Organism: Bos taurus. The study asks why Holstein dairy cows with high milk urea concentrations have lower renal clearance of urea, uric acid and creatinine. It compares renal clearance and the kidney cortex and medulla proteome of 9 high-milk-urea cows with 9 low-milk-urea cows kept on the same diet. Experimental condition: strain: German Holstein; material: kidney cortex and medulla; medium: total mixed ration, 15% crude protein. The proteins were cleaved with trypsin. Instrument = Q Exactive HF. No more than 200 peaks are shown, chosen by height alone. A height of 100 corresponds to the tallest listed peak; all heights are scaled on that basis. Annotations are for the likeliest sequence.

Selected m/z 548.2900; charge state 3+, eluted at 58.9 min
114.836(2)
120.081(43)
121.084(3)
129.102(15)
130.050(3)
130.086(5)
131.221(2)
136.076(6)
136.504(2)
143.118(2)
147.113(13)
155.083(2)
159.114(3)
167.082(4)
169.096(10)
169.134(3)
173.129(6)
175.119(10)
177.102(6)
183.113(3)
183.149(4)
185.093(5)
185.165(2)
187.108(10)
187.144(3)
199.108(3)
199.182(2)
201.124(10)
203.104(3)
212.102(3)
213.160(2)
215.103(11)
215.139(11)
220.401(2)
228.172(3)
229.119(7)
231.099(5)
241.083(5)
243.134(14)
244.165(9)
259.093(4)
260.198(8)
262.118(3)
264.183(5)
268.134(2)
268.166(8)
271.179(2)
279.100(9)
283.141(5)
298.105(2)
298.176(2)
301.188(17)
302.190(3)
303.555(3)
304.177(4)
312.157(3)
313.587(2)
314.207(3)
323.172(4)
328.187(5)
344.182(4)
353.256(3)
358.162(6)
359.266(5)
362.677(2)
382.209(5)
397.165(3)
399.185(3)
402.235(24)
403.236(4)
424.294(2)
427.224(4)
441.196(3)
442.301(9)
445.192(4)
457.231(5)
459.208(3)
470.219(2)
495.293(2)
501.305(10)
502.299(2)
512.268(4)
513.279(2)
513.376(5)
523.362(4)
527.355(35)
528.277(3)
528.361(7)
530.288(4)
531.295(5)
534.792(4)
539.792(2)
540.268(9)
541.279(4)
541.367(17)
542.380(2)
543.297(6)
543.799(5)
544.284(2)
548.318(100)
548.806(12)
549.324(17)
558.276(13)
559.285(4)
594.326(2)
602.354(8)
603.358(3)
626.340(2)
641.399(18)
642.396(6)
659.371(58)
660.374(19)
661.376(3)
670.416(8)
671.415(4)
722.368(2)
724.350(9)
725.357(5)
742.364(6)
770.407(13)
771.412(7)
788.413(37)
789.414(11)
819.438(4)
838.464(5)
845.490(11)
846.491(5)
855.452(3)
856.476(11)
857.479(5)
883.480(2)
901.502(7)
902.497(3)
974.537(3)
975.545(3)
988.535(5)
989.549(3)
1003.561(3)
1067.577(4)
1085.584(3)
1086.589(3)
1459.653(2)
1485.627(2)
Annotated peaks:
y1 +K 147.113
y2 +P 244.165
y3 +G 301.188
y4 +T 402.235
y5 +V 501.305
y6 +T 602.354
y7 +G 659.371
y8 +E 788.413
y9 +L 901.502
y10 +S 988.535
y11 +P 1085.584
y11^2+ 543.297
b2 +VD 215.103
b3 +I 328.187
b4 +E 457.231
b5 +T 558.276
b7 +PS 742.364
b8 +L 855.452
y1-H2O 129.102
y1-NH3 130.086
y8-H2O 770.407
y9-H2O 883.480
y11-H2O 1067.577
y11-NH3^2+ 534.792
b5-H2O 540.268
b7-H2O 724.350
a2 187.108
internal PSL 298.176
internal IET 344.182
internal DIE 358.162
internal DIET 459.208
y3 iso1 302.190
y4 iso1 403.236
y11^2+ iso1 543.799
y6 iso1 603.358
y7 iso1 660.374
y7 iso2 661.376
b7-H2O iso1 725.357
y8-H2O iso1 771.412
y8 iso1 789.414
y11 iso1 1086.589
Sequence: VDIETPSLEGTVTGPK
Assignment confidence: firm, 99%
Other contenders: none
Modified residues: none
Molecular formula: C71H119N17O27
Theoretical neutral mass: 1641.8461 Da
Error: +1.2 ppm
Bonds covered: 14 of 15
Protein: AHNAK nucleoprotein (AHNAK, A0A3Q1NE82)
Position in protein: 543-558
Taxon: Bos taurus
Measured neutral mass: 1641.848 Da
Order not shown by the fragments: V1-D2